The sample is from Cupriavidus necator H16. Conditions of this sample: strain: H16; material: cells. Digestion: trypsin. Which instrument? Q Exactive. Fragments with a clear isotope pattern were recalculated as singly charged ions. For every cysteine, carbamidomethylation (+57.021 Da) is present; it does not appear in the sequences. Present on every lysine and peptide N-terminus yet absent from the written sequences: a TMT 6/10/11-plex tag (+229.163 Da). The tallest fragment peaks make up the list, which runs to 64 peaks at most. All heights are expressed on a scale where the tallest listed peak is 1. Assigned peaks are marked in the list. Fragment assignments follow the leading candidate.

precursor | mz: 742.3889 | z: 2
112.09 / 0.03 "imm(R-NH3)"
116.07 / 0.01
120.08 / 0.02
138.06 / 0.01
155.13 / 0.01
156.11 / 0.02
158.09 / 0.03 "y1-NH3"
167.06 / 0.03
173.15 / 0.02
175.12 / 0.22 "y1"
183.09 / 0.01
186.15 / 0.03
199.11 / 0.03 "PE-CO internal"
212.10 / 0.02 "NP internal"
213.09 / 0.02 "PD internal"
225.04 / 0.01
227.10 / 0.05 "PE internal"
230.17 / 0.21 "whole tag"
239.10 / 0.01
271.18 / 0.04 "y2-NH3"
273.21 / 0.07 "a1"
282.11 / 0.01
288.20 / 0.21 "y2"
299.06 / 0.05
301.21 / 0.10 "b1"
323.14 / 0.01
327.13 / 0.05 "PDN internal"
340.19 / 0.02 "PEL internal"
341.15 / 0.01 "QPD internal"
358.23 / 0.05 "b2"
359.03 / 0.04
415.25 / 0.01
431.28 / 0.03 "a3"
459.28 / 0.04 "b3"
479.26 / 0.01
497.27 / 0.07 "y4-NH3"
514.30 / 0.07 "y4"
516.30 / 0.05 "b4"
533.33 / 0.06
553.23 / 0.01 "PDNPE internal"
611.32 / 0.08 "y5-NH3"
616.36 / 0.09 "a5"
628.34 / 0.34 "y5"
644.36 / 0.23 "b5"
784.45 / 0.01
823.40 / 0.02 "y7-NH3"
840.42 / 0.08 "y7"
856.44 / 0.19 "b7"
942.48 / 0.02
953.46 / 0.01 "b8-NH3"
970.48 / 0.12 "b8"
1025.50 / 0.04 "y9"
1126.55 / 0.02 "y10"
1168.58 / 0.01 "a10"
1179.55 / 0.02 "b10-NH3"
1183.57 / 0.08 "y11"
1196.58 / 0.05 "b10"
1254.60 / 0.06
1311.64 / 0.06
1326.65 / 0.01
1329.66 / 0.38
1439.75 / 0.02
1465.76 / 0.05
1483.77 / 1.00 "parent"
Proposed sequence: AGTGQPDNPELR [0.99]
Mods: only the fixed ones
Elemental formula: C59[13C]4H103N18[15N]O22
From protein: peptidylprolyl isomerase (H16_A1514, Q0KBH5)
Location: 44-55
Species: Cupriavidus necator
Specificity: one end was not made by the enzyme
Stretches of unproven order: P6-D7, P9-E10